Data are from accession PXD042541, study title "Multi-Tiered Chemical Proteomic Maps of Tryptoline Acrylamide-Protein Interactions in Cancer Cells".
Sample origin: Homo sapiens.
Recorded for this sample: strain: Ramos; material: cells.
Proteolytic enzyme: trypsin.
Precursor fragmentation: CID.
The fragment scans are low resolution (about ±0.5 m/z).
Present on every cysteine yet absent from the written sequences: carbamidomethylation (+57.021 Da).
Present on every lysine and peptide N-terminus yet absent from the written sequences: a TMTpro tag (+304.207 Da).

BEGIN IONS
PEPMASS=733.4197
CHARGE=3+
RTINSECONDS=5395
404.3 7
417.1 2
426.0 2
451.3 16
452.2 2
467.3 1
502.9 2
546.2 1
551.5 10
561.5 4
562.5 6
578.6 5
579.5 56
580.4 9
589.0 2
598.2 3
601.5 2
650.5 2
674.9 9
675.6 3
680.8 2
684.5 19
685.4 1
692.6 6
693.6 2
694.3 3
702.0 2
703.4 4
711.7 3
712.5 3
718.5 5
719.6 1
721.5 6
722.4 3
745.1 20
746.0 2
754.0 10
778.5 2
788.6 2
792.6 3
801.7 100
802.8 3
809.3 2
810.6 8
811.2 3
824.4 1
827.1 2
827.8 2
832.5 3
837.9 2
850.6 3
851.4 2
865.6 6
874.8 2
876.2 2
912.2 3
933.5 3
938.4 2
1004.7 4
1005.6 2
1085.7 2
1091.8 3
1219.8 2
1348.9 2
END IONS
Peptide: VFPN(+0.98)GLASQEGTIQK (95%)
Theoretical neutral mass: 2197.2240 Da; Precursor mass error: +6.0 ppm; Backbone bonds with an ion: 11 of 14; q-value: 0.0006; Protein match: Pro-interleukin-16 (IL16, Q14005); Residues: 1144-1158; Residues the ladder does not order: P3-N4, G5-L6, Q9-E10
Marked peaks: 801.7 -> b13-H2O(2+), 579.5 -> y2, 745.1 -> b12-H2O(2+), 451.3 -> y1, 754.0 -> b12(2+), 551.5 -> b2, 674.9 -> b10(2+), 580.4 -> y2 isotope, 810.6 -> b13(2+), 404.3 -> b1, 692.6 -> y3, 865.6 -> b14-H2O(2+), 562.5 -> y2-NH3, 718.5 -> y11(2+), 1004.7 -> b7, 561.5 -> y2-H2O, 703.4 -> b11(2+), 1091.8 -> b8, 850.6 -> y5, 933.5 -> b6, 832.5 -> y5-H2O, 502.9 -> b7(2+), 874.8 -> b14(2+), 693.6 -> y3 isotope, 1005.6 -> b7 isotope, 851.4 -> y5 isotope, 452.2 -> y1 isotope